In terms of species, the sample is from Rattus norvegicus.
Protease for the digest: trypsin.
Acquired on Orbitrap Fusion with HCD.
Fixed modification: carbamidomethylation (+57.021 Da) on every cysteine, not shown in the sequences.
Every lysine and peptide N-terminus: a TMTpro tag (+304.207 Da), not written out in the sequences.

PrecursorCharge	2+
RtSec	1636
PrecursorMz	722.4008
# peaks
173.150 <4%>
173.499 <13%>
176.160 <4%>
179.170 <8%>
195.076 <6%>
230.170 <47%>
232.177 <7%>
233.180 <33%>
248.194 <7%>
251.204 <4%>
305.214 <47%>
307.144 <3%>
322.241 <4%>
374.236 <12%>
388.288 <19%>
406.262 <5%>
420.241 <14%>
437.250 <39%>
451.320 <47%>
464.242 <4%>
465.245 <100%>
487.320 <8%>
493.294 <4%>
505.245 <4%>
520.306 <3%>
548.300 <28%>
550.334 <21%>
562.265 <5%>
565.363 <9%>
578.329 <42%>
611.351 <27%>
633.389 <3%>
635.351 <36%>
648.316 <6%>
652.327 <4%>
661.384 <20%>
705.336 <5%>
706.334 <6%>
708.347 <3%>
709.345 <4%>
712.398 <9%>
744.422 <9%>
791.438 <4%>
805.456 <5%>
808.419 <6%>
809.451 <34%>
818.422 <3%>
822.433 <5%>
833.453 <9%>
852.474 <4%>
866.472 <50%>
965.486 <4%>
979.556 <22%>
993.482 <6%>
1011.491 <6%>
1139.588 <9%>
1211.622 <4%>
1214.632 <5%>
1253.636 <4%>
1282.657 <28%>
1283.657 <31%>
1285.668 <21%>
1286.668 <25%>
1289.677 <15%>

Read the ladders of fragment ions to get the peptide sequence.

For the precursor at m/z 722.4008 in charge state 2+, the neutral mass is 1442.787 Da.

y ladder from the C-terminus, baseline water + proton = 19.018:
y1 451.320: +432.302 = K(+304.21)
y2 611.351: +160.031 = C(+57.02)
y3 712.398: +101.047 = T
y4 809.451: +97.053 = P
y5 866.472: +57.021 = G
y6 979.556: +113.084 = L/I
From the end of the y ladder to the whole peptide (MH+): 464.24 = C(+57.02) with the terminal +304.21

Reading the b ions from the N-terminus, with a proton (1.007) as the start:
b1 465.245: +464.238 = C(+57.02) with the terminal +304.21
b2 578.329: +113.084 = L/I
b3 635.351: +57.022 = G
b5 833.453: +198.102 = a gap that may be P + T (this step gives no order)
b6 993.482: +160.029 = C(+57.02)
Gap from the last b ion to MH+ - H2O: 432.30 = K(+304.21)

So the match is CLGPTCK, and its mass works out to 1442.787 Da. Note that the steps do not separate L from I.

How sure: 99%
Explained peaks:
* 451.320 = y1
* 611.351 = y2
* 712.398 = y3
* 809.451 = y4
* 866.472 = y5
* 979.556 = y6
* 465.245 = b1
* 578.329 = b2
* 635.351 = b3
* 833.453 = b5
* 993.482 = b6
* 791.438 = y4-H2O
* 437.250 = a1
* 550.334 = a2
* 805.456 = a5
* 965.486 = a6
* 305.214 = whole tag